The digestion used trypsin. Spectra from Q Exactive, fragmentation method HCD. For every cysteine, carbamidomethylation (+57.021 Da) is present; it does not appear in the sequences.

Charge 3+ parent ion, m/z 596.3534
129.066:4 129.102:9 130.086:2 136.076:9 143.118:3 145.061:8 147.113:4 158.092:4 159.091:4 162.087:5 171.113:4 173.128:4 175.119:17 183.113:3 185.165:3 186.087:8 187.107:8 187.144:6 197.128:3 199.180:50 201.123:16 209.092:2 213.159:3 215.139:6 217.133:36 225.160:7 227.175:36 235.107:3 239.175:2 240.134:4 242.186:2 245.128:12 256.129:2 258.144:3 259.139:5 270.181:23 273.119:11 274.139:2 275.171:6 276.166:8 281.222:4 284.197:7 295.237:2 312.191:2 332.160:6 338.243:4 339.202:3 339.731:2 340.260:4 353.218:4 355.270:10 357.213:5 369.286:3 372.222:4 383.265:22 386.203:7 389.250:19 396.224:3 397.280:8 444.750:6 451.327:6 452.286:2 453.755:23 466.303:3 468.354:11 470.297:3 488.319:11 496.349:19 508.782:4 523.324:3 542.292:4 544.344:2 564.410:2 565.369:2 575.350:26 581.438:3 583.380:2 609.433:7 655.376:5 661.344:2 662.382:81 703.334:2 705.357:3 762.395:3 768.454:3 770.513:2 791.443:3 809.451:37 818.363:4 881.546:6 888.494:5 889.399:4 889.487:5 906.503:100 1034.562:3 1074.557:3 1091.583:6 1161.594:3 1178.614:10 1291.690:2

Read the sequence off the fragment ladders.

The uncharged mass of the precursor at m/z 596.3534 (3+) is 1786.038 Da.

The y-ion series, read from the C-terminus, with a start of 19.018 (water plus a proton):
y1 175.119: +156.101 = R
y2 276.166: +101.047 = T
y3 389.250: +113.084 = L/I
y4 488.319: +99.069 = V
y5 575.350: +87.031 = S
y6 662.382: +87.032 = S
y7 809.451: +147.069 = F
y8 906.503: +97.052 = P
y9 1034.562: +128.059 = Q
y10 1091.583: +57.021 = G
y11 1178.614: +87.031 = S
y12 1291.690: +113.076 = L/I
Gap from the last y ion to MH+: 495.36 = a stretch that the mass alone does not identify

Start at 1.007 (a proton) and follow the b series from the N-terminus:
b2 227.175: +226.168 = maybe L/I + L/I
b3 340.260: +113.085 = L/I
b4 397.280: +57.020 = G
b5 496.349: +99.069 = V
b6 609.433: +113.084 = L/I
b 881.546: +272.113 = a stretch that the mass alone does not identify

So far the sequence reads (226.168 Da)LGVLSGQPFSSVLTR, with masses in place of the unread parts. L = Leu or Ile.

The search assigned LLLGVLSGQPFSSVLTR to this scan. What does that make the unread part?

Gap 226.168 -> LL (226.168)
The whole peptide comes to 1786.035 Da, against 1786.038 measured.

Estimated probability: 99%
Marked peaks: 143.118 [LG-CO internal], 145.061 [SG internal], 158.092 [y1-NH3], 171.113 [LG internal], 173.128 [LS-CO internal], 175.119 [y1], 183.113 [LS-H2O internal], 185.165 [VL-CO internal], 186.087 [GQ internal], 187.107 [SV internal], 187.144 [LT-CO internal], 197.128 [LT-H2O internal], 199.180 [a2], 201.123 [LS internal], 213.159 [VL internal], 215.139 [LT internal], 217.133 [PF-CO internal], 227.175 [b2], 235.107 [FS internal], 240.134 [LSG-H2O internal], 245.128 [PF internal], 256.129 [SSV-H2O internal], 258.144 [LSG internal], 259.139 [y2-NH3], 270.181 [LGV internal], 273.119 [SGQ internal], 274.139 [SSV internal], 276.166 [y2], 284.197 [LLG internal], 332.160 [PFS internal], 340.260 [b3], 357.213 [GVLS internal], 369.286 [a4], 372.222 [y3-NH3], 383.265 [LLGV internal], 386.203 [LSGQ internal], 389.250 [y3], 396.224 [y7-H2O^2], 397.280 [b4], 444.750 [y8-H2O^2], 453.755 [y8^2], 468.354 [a5], 488.319 [y4], 496.349 [b5], 508.782 [y9-H2O^2], 575.350 [y5], 581.438 [a6], 609.433 [b6], 662.382 [y6], 791.443 [y7-H2O], 809.451 [y7], 881.546 [b9], 888.494 [y8-H2O], 906.503 [y8], 1034.562 [y9], 1074.557 [y10-NH3], 1091.583 [y10], 1161.594 [y11-NH3], 1178.614 [y11], 1291.690 [y12]